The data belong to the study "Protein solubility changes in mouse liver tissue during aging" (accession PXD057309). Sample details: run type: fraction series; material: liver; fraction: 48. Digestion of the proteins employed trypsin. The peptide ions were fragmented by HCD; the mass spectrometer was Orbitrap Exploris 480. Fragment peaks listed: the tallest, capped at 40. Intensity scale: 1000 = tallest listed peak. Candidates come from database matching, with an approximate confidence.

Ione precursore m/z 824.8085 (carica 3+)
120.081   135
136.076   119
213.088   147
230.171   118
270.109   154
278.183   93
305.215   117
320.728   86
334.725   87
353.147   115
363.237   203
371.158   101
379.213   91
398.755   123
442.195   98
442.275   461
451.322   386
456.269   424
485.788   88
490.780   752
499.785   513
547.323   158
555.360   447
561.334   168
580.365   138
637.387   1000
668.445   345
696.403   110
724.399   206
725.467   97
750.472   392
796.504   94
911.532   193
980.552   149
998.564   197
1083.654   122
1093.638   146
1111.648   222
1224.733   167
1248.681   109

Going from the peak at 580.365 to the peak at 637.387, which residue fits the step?
The residue mass of glycine (G) is 57.021, which matches the gap of 57.022.

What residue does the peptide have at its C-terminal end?
Lysine, written K.

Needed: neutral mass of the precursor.
From (m/z − 1.00728) × 3 we get 2471.404 Da.

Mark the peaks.
y1 +K[TMTpro] = 451.322, y2 +E = 580.365, y3 +G = 637.387, y4 +I = 750.472, y9 = 1248.681, b1 +[TMTpro]-H = 442.275, b2 +L = 555.360, b2++ = 278.183, b3 +I = 668.445, b3++ = 334.725, b4 +G = 725.467, b4++ = 363.237, b5 +A = 796.504, b5++ = 398.755, b6 +D = 911.532, b6++ = 456.269, b7 +S = 998.564, b7++ = 499.785, b8 +L = 1111.648, b9 +I = 1224.733, b7-H2O = 980.552, b7-H2O++ = 490.780, b8-H2O = 1093.638, b8-H2O++ = 547.323, a8 = 1083.654, int. PD = 213.088, int. GPD = 270.109, int. GPDT = 371.158, int. PDTQ = 442.195, cleaved tag = 305.215

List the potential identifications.
[TMTpro]-HLIGADSLIGPDTQIGEK[TMTpro] - 0.99